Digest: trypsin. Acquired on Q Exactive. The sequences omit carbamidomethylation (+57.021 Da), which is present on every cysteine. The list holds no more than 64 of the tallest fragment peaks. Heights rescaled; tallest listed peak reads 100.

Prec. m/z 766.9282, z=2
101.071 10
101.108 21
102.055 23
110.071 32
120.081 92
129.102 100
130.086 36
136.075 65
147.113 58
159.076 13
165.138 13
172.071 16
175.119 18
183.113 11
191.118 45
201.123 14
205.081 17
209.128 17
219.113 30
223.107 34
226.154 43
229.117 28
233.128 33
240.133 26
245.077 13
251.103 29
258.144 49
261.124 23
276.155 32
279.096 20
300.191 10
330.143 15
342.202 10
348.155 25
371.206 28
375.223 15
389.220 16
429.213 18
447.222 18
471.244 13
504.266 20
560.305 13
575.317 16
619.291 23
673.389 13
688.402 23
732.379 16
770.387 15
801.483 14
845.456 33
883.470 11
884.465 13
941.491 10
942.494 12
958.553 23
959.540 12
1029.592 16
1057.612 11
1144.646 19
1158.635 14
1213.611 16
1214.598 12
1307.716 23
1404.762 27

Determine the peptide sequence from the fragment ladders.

The precursor at m/z 766.9282, charge 2+, has a neutral mass of 1531.842 Da.

y ladder, starting at 19.018 for water plus a proton, read from the C-terminus:
y1 147.113: +128.095 = K
y2 276.155: +129.042 = E
y3 375.223: +99.068 = V
y4 504.266: +129.043 = E
y5 619.291: +115.025 = D
y6 732.379: +113.088 = L/I
y7 845.456: +113.077 = L/I
y8 958.553: +113.097 = L/I
y9 1057.612: +99.059 = V
y10 1144.646: +87.034 = S
y11 1307.716: +163.070 = Y
y12 1404.762: +97.046 = P
Beyond the last y ion, up to the whole peptide (MH+): 128.09 = K

b series, reading in from the N-terminus, initial value a proton (1.007):
b2 226.154: +225.147 = possibly K + P
b3 389.220: +163.066 = Y
b(n) 575.317: +186.097 = possibly W, or S + V
b(n) 688.402: +113.085 = L/I
b(n) 801.483: +113.081 = L/I
b(n) 1029.592: +228.109 = possibly D + L/I, or E + V, or M + P
b(n) 1158.635: +129.043 = E
Taking water and the last b ion from MH+ leaves 356.20 = a gap that this step does not resolve

Match = KPYSVILLDEVEK, mass (calc.) = 1531.850 Da. Telling L from I takes more than these masses.

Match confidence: 99%
Fragment matches: 129.102 [y1-18], 136.075 [Imm-Y], 147.113 [y1], 258.144 [y2-18], 226.154 [b2], 130.086 [y1-17], 223.107 [internal YS-28], 845.456 [y7], 233.128 [internal PY-28], 276.155 [y2], 251.103 [internal YS], 371.206 [b3-18], 229.117 [internal LD], 1404.762 [y12], 348.155 [internal PYS], 261.124 [internal PY], 688.402 [b6], 1307.716 [y11], 958.553 [y8], 619.291 [y5], 102.055 [Imm-E], 101.108 [a1], 504.266 [y4], 1144.646 [y10], 447.222 [internal PYSV], 209.128 [b2-17], 389.220 [b3], 1029.592 [b9], 575.317 [b5], 732.379 [y6], 330.143 [internal PYS-18], 375.223 [y3], 201.123 [internal LD-28], 801.483 [b7], 1158.635 [b10], 560.305 [internal PYSVI], 673.389 [internal PYSVIL], 245.077 [internal DE], 471.244 [internal LLDE], 1057.612 [y9], 300.191 [internal SVI], 342.202 [internal LLD]